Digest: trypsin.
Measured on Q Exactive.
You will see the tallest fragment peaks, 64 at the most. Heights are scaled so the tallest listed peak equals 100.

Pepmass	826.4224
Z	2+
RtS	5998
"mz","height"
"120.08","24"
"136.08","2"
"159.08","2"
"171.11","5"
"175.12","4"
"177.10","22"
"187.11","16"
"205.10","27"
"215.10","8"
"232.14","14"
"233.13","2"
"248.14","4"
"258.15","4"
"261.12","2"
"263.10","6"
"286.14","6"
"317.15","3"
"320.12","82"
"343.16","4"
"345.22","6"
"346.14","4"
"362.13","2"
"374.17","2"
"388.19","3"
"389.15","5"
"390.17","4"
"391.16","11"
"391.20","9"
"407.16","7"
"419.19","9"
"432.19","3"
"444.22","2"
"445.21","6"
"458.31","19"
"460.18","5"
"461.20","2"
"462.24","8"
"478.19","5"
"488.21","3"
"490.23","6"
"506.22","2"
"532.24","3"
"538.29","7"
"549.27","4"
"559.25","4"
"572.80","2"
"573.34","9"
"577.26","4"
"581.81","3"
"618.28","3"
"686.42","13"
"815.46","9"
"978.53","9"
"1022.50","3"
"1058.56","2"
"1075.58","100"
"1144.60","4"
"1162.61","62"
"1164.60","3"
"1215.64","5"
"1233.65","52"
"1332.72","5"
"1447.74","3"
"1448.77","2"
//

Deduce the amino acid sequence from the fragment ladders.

The neutral mass calculated from the precursor m/z 826.4224 and charge 2+ is 1650.830 Da.

The y ions, taken from the C-terminus, build up from water plus a proton (19.018):
y1 175.12: +156.10 = R
y2 232.14: +57.02 = G
y3 345.22: +113.08 = L/I
y4 458.31: +113.09 = L/I
y5 573.34: +115.03 = D
y6 686.42: +113.08 = L/I
y7 815.46: +129.04 = E
y8 978.53: +163.07 = Y
y9 1075.58: +97.05 = P
y10 1162.61: +87.03 = S
y11 1233.65: +71.04 = A
y12 1332.72: +99.07 = V
y13 1447.74: +115.02 = D
Delta (MH+ - last y): 204.10 = perhaps F + G (order unknown)

b series read N-terminus first; origin at a proton (1.007):
b2 205.10: +204.09 = perhaps F + G (order unknown)
b3 320.12: +115.02 = D
b4 419.19: +99.07 = V
b5 490.23: +71.04 = A
b6 577.26: +87.03 = S

These singly charged ions give only part of the sequence: {204.09}DVASPYELDLLGR. Any L could be I.

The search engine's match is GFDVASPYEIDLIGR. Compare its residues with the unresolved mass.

The gap of 204.09 is GF, calculated 204.090.
Calculated mass 1650.825 Da; observed 1650.830 Da.

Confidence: confident
Peak assignments: imm(F) = 120.08, imm(Y) = 136.08, internal AS = 159.08, internal VA = 171.11, y(1) = 175.12, a(2) = 177.10, internal DV-CO = 187.11, b(2) = 205.10, internal DV = 215.10, y(2) = 232.14, internal PY-CO = 233.13, internal VAS = 258.15, internal PY = 261.12, internal FD = 263.10, internal DVA = 286.14, b(3) = 320.12, y(3) = 345.22, internal PYE = 390.17, a(4) = 391.20, b(4) = 419.19, y(4) = 458.31, a(5) = 462.24, b(5) = 490.23, y(9)^2+ = 538.29, a(6) = 549.27, b(6)-H2O = 559.25, y(10)-H2O^2+ = 572.80, y(5) = 573.34, b(6) = 577.26, y(10)^2+ = 581.81, internal PYEID = 618.28, y(6) = 686.42, y(7) = 815.46, y(8) = 978.53, y(9)-NH3 = 1058.56, y(9) = 1075.58, y(10)-H2O = 1144.60, y(10) = 1162.61, y(11)-H2O = 1215.64, y(11) = 1233.65, y(12) = 1332.72, y(13) = 1447.74